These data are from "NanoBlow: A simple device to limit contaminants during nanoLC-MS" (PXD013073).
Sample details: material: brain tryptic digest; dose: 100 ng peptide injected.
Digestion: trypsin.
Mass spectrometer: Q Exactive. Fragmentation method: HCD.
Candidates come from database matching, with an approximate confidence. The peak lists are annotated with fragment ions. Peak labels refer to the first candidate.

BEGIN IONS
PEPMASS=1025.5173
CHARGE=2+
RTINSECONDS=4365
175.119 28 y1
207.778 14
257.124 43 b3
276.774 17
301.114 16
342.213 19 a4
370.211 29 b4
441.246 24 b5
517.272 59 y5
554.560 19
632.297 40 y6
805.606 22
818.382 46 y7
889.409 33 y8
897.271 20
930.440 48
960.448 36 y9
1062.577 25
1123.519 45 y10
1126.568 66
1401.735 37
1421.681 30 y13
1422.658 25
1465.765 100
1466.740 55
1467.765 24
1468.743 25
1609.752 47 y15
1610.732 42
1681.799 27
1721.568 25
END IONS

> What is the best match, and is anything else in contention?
{"GAQIASTGQLYAAWN(deam)GGLDR": "very strong, 99%"}

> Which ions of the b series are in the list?
b3, b4 and b5.

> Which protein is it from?
Brevican core protein (Bcan, Q61361), residues 280 to 299.

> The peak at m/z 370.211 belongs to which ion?
m/z 370.211 corresponds to b4, i.e. the first 4 residues (GAQI), charge 1+.